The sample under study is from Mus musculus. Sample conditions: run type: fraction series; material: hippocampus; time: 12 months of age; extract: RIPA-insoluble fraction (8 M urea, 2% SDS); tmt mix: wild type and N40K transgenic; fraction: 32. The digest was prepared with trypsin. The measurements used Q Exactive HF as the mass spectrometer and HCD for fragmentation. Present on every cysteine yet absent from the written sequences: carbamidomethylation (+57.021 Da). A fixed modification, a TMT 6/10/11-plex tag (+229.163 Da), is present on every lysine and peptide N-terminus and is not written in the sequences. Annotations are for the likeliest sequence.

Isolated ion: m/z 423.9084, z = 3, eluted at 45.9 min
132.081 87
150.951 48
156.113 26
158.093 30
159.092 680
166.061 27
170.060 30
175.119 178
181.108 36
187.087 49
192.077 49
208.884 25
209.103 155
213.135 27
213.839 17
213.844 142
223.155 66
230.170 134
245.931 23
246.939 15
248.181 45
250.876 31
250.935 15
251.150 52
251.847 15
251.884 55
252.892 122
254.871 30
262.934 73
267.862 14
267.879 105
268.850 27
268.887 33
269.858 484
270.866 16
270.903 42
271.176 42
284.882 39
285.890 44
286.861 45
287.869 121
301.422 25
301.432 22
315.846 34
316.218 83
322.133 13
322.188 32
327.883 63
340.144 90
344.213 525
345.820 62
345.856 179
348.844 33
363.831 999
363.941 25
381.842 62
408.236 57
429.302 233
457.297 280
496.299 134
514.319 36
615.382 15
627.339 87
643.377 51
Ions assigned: {"imm. W": 159.092, "b1": 344.213, "b2": 457.297, "a2": 429.302, "y1": 175.119, "whole tag": 230.170, "y4": 496.299, "internal MAH": 340.144, "y5": 627.339, "a1": 316.218, "y3-NH3": 408.236, "b3": 643.377, "y2-NH3": 271.176, "internal AHI": 322.188, "y1-NH3": 158.093, "y3++": 213.135, "a3": 615.382}
Top candidate: NIWMAHIR, very high, 99%
Mass error: +1.5 ppm; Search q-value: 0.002; Organism: Mus musculus